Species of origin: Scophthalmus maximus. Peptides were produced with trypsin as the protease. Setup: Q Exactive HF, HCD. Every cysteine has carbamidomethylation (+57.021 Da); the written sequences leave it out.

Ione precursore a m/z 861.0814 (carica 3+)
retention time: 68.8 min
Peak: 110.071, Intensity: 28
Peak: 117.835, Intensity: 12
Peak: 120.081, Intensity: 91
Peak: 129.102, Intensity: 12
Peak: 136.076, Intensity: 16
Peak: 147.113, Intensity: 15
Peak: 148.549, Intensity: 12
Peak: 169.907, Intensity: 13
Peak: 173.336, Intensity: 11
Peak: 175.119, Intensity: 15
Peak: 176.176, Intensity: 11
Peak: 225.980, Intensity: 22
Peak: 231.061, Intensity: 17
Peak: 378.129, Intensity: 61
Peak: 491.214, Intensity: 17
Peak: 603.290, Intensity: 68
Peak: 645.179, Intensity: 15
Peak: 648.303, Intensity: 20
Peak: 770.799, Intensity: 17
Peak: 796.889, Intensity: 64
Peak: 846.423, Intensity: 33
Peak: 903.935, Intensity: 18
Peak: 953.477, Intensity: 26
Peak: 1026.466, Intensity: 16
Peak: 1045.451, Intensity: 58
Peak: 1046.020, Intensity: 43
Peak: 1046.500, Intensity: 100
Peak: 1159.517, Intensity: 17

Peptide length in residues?
23 residues long.

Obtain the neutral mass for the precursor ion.
Multiplying (m/z − 1.00728) by 3 gives a neutral mass of 2580.222 Da.

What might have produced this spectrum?
DDFLGQVDVPLSHLPTEDPAMER, very strong

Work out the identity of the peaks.
110.071 (immonium H) | 120.081 (immonium F) | 175.119 (y1) | 231.061 (b2) | 378.129 (b3) | 491.214 (b4) | 603.290 (y5) | 648.303 (y11(2+)) | 796.889 (y14(2+)) | 846.423 (y15(2+)) | 903.935 (y16(2+)) | 953.477 (y17(2+)) | 1045.451 (y9) | 1046.020 (y19(2+))

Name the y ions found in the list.
y1, y5, y9, y11, y14, y15, y16, y17 and y19.

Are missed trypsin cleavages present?
No missed sites.

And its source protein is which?
E3 ubiquitin-protein ligase NEDD4-like (nedd4l, A0A8D2ZZ19), residues 369 to 391 (other genes whose proteins hold it: 2).